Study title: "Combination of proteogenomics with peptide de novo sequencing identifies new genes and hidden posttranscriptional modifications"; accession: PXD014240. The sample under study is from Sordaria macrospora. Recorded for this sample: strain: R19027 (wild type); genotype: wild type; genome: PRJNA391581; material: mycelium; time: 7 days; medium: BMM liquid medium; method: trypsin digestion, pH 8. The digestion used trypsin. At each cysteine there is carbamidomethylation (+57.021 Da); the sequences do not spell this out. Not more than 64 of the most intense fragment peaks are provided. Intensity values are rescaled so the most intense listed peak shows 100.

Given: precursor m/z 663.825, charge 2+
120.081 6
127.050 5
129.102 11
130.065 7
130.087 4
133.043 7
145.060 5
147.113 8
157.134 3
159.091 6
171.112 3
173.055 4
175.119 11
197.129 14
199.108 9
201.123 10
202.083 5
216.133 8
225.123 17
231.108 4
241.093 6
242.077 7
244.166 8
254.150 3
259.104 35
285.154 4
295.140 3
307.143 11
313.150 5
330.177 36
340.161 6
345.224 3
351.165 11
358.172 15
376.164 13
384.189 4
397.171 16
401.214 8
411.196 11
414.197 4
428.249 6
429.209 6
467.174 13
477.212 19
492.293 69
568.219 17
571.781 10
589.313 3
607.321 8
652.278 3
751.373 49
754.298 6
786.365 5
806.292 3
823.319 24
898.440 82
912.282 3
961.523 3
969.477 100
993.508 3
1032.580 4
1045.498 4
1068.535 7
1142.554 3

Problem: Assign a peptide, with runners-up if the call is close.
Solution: {"SGGGVAFSGN(+0.98)FAVR": "99%"}

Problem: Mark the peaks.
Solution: 969.477 = y9+ | 898.440 = y8+ | 492.293 = y4+ | 751.373 = y7+ | 330.177 = a5+ | 259.104 = b4+ | 358.172 = b5+ | 411.196 = b6-H2O+ | 175.119 = y1+ | 401.214 = a6+ | 607.321 = y5+ | 340.161 = b5-H2O+ | 429.209 = b6+ | 241.093 = b4-H2O+ | 120.081 = immonium F | 127.050 = b2-H2O+ | 202.083 = b3+ | 145.060 = b2+ | 231.108 = a4+ | 173.055 = GN(+0.98) internal | 285.154 = GGVA internal | 345.224 = y3+ | 171.112 = VA internal